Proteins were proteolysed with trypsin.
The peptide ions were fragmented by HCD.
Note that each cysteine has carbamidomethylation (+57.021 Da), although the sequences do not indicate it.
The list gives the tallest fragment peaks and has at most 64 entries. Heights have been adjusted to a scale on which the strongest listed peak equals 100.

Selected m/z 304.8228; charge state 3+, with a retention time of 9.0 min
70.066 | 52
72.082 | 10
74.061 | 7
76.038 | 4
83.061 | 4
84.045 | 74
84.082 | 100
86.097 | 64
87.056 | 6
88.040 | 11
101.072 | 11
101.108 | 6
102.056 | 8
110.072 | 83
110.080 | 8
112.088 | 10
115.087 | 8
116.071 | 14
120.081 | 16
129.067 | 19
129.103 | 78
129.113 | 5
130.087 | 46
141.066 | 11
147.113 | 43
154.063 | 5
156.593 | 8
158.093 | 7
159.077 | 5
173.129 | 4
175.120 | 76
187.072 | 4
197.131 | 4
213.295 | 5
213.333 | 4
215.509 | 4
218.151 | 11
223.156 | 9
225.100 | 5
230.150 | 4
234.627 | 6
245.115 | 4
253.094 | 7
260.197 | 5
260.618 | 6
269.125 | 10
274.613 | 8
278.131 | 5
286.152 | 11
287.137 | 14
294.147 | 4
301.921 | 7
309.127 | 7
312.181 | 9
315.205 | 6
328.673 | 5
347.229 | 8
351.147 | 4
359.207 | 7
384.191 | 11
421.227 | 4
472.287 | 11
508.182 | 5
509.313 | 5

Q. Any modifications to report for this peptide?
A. No, none.

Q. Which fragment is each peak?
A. 74.061 is y_1++, 84.045 is Q-NH3 immonium, 84.082 is K-NH3 immonium, 86.097 is L/I immonium, 88.040 is D immonium, 101.072 is a_1, 101.108 is K immonium, 110.072 is H immonium, 129.103 is y_1-H2O, 130.087 is y_1-NH3, 147.113 is y_1, 260.197 is y_2, 274.613 is b_5-H2O++, 286.152 is a_3, 328.673 is y_6++, 347.229 is y_3, 384.191 is y_7-NH3++

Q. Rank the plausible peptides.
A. QQGDHSLK
Match confidence: fairly confident, 95%
Close rivals: nothing close

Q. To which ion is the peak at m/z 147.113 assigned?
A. The peak at m/z 147.113 belongs to y_1, i.e. the last residue (K), charge 1+.

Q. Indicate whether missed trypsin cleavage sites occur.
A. There are none.

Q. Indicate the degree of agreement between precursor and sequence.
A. By calculation the m/z is 304.8226, which means an error of +0.5 ppm.

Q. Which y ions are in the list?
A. y1, y2, y3 and y6.